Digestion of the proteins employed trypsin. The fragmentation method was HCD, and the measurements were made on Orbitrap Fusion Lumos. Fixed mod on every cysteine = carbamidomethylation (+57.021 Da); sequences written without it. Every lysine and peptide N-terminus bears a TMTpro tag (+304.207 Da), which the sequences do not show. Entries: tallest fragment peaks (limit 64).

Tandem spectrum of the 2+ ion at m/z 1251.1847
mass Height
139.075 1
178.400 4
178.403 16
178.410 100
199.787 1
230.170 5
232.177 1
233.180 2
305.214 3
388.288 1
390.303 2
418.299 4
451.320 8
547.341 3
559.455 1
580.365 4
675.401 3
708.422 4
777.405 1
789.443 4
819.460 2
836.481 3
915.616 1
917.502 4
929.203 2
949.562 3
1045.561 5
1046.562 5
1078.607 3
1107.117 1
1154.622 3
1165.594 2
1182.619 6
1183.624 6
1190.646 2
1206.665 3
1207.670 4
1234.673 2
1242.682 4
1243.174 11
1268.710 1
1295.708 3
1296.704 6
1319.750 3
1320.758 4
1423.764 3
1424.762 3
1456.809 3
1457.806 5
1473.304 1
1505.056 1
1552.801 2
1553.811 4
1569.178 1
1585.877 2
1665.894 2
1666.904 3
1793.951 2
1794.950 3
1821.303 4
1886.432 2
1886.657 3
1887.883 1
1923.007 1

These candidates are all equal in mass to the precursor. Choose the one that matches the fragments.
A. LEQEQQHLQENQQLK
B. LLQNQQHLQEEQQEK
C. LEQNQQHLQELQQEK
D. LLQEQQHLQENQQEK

It's C: LEQNQQHLQELQQEK.

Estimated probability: 0.99
Fragment annotation: 451.320 = y1; 580.365 = y2; 708.422 = y3; 836.481 = y4; 949.562 = y5; 1078.607 = y6; 1206.665 = y7; 1319.750 = y8; 1456.809 = y9; 418.299 = b1; 547.341 = b2; 675.401 = b3; 789.443 = b4; 917.502 = b5; 1045.561 = b6; 1182.619 = b7; 1295.708 = b8; 1423.764 = b9; 1552.801 = b10; 1665.894 = b11; 1793.951 = b12; 819.460 = y4-NH3; 1165.594 = b7-NH3; 390.303 = a1; 1154.622 = a7; 1242.682 = prec-NH3^2; 305.214 = cleaved tag; 1046.562 = b6 13C; 1183.624 = b7 13C; 1207.670 = y7 13C; 1320.758 = y8 13C; 1424.762 = b9 13C; 1457.806 = y9 13C; 1553.811 = b10 13C; 1666.904 = b11 13C; 1794.950 = b12 13C